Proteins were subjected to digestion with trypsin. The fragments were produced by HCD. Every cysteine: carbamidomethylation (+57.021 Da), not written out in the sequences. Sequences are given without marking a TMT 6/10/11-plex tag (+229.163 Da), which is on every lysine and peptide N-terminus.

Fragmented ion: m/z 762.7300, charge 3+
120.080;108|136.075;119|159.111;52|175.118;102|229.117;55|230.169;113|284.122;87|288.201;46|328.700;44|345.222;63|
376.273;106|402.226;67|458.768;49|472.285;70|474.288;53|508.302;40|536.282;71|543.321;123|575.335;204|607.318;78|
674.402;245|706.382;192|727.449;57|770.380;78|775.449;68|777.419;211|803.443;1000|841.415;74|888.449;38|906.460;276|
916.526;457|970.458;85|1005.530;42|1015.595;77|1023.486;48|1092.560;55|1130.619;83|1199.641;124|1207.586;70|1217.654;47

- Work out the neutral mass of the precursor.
  Subtract 1.00728 from the m/z and multiply the result by 3: 2285.168 Da.

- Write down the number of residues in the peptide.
  Its length is 18 residues.

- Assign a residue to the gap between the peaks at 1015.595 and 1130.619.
  The interval measures 115.024 and matches aspartate (D), residue mass 115.027.

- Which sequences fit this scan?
  PFTVEIVDSVEAYATM(ox)LR, 99%

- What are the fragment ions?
  120.080 [imm(F)]; 136.075 [imm(Y)]; 175.118 [y1]; 229.117 [int VE]; 230.169 [tag ion]; 288.201 [y2]; 472.285 [y4-CH4SO]; 474.288 [b2]; 536.282 [y4]; 543.321 [y5-CH4SO]; 575.335 [b3]; 607.318 [y5]; 674.402 [b4]; 706.382 [y6-CH4SO]; 770.380 [y6]; 775.449 [a5]; 777.419 [y7-CH4SO]; 803.443 [b5]; 841.415 [y7]; 906.460 [y8-CH4SO]; 916.526 [b6]; 970.458 [y8]; 1005.530 [y9-CH4SO]; 1015.595 [b7]; 1092.560 [y10-CH4SO]; 1130.619 [b8]; 1199.641 [b9-H2O]; 1207.586 [y11-CH4SO]; 1217.654 [b9]

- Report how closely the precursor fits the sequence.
  Calculation gives m/z 762.7345, hence an error of -5.9 ppm.

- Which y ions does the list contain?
  y1, y2, y4, y5, y6, y7 and y8.

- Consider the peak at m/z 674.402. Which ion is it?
  m/z 674.402: b4, the first 4 residues (PFTV), charge 1+.

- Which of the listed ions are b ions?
  b2, b3, b4, b5, b6, b7, b8 and b9.